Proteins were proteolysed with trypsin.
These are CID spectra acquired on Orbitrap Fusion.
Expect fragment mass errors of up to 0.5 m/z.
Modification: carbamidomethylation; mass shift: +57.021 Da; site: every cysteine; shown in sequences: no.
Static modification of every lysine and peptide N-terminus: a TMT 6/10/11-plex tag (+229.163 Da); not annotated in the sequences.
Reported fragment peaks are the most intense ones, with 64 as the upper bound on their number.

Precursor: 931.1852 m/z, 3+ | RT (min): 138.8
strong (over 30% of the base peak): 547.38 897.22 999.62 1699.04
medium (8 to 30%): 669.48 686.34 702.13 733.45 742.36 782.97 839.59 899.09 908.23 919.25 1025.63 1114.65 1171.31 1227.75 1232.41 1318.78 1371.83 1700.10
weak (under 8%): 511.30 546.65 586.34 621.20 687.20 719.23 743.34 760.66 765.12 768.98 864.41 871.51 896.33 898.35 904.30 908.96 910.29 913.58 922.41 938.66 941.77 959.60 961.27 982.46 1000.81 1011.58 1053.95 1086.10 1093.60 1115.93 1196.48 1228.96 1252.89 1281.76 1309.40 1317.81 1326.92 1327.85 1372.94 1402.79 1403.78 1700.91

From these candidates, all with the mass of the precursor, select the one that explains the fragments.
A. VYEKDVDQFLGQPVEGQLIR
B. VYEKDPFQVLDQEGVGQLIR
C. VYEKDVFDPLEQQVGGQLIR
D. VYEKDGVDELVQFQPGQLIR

VYEKDPFQVLDQEGVGQLIR, option B.

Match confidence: confident, 99%
Assigned peaks:
y4-H2O 511.30
b5 2+ 547.38
y5 586.34
b7 2+ 669.48
b8 2+ 733.45
y7 742.36
y7 M+1 743.34
b9 2+ 782.97
b10 2+ 839.59
y8 871.51
b11 2+ 897.22
b12 2+ 961.27
y9 999.62
y9 M+1 1000.81
b13 2+ 1025.63
y17 2+ 1086.10
b5 1093.60
y10 1114.65
y11 1227.75
y19 2+ 1232.41
b18 2+ 1252.89
b19 2+ 1309.40
y12 1326.92
y15 1699.04
y15 M+1 1700.10